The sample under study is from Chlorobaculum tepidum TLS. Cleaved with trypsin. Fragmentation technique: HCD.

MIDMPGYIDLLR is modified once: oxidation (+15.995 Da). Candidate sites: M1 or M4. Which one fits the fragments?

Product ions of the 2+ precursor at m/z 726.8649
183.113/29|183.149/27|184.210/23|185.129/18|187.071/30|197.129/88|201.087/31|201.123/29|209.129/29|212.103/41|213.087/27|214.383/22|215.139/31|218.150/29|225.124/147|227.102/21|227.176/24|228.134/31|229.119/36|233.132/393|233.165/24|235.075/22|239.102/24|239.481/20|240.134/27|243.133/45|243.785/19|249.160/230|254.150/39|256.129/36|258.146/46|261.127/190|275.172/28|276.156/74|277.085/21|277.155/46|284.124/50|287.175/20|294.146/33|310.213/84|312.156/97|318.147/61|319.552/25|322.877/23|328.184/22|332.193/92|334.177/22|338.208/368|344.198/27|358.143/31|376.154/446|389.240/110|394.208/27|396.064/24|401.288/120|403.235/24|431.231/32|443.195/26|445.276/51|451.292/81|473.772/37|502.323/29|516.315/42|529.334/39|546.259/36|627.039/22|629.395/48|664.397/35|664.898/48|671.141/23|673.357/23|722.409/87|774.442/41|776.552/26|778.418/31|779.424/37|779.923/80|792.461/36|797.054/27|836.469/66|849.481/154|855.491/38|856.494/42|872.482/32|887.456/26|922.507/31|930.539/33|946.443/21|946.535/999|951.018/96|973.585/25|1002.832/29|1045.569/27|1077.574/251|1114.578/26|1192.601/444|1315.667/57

Assigned site M1: M[+15.9949]IDMPGYIDLLR. b3 at 376.154, y9 at 1077.574 and y10 at 1192.601 will fit M1 but will not fit M4.

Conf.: confident, 99%
Marked peaks:
197.13  b2-CH4SO
201.12  int ID-CO
227.18  int LL
229.12  int ID
233.13  a2
249.16  int YI-CO
261.13  b2
277.16  int YI
312.16  b3-CH4SO
334.18  int GYI
358.14  b3-H2O
376.15  b3
401.29  y3
443.20  b4-CH4SO
473.77  y8++
516.32  y4
546.26  int PGYID
629.40  y5
792.46  y6
849.48  y7
946.54  y8
1077.57  y9
1192.60  y10
Apparently also in the isolation window: M[+15.9949]AVIELVDYAEAPSAAPVVSK/3 at m/z 726.04, with b3 318.15, b4 431.23, y5 529.33, b6 673.36, y9 855.49, b8 887.46